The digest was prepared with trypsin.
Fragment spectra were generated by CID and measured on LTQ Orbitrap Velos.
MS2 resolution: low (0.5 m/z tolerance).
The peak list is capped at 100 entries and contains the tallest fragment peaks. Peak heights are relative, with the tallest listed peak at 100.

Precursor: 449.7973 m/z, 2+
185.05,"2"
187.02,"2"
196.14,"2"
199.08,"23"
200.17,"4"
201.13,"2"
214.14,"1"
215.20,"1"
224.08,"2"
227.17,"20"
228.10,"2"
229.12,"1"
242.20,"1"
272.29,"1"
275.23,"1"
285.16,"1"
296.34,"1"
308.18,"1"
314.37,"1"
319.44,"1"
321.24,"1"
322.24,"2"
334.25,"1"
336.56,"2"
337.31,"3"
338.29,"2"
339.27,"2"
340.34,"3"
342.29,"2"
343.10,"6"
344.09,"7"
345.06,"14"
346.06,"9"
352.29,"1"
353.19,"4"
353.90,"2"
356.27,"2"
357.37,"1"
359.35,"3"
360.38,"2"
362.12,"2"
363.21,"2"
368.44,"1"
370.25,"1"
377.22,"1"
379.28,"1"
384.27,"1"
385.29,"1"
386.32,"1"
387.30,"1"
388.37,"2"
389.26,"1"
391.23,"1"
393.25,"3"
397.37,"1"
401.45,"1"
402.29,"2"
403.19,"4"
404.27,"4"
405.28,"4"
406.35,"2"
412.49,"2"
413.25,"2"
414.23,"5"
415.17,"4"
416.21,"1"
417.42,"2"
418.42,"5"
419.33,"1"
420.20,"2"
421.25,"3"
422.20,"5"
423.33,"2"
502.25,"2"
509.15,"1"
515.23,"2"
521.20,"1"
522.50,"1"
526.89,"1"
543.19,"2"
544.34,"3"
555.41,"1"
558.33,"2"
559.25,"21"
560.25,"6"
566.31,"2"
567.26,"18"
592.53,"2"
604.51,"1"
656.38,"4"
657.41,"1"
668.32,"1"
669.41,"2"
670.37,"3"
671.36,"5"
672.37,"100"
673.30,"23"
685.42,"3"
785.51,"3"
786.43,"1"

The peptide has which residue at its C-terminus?
Lysine, K.

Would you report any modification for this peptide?
Yes, namely a heavy SILAC label on K8.

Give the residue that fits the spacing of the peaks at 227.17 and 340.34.
Gap of 113.17 observed, consistent with residue mass 113.08 for leucine or isoleucine (L/I).

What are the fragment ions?
| m/z | ion |
|---|---|
| 502.25 | y4 |
| 559.25 | y5 |
| 672.37 | y6 |
| 785.51 | y7 |
| 393.25 | y7(2+) |
| 227.17 | b2 |
| 340.34 | b3 |
| 544.34 | b5 |
| 199.08 | a2 |
| 560.25 | y5+i |
| 673.30 | y6+i |
| 786.43 | y7+i |

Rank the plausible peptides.
#1 LIIGFISK(+8.01) (almost certain, 99%)

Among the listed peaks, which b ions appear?
b2, b3 and b5.

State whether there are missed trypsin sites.
Zero missed sites.

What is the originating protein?
Signal transducer and activator of transcription 6 (STAT6, P42226), residues 537 to 544.